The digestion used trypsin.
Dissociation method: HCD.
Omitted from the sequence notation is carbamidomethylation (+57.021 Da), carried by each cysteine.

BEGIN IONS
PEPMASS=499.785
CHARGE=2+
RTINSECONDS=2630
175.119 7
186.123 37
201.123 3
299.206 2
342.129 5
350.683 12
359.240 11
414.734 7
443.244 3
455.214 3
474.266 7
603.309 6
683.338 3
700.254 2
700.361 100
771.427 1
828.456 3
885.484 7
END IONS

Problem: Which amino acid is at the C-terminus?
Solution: Arginine, symbol R.

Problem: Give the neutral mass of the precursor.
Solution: Take the m/z, subtract 1.00728, multiply what remains by 2, and you get 997.555 Da.

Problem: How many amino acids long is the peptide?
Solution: Peptide length = 9 residues.

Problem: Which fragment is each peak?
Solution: 175.119 = y1+ +R; 359.240 = y3+ +IA; 474.266 = y4+ +D; 603.309 = y5+ +E; 700.361 = y6+ +P; 350.683 = y6++; 828.456 = y7+ +K; 414.734 = y7++; 885.484 = y8+ +G; 443.244 = y8++; 299.206 = b3+ +IGK; 683.338 = y6-NH3+; 186.123 = int. GK; 342.129 = int. PED; 455.214 = int. PEDI

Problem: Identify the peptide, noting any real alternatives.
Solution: {"IGKPEDIAR": "99%"}

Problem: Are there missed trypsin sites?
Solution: Count: 0.

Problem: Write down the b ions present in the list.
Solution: b3.

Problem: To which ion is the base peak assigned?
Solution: That peak, m/z 700.361, is y6+: the last 6 residues (PEDIAR), charge 1+.

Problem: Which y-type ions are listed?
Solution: y1, y3, y4, y5, y6, y7 and y8.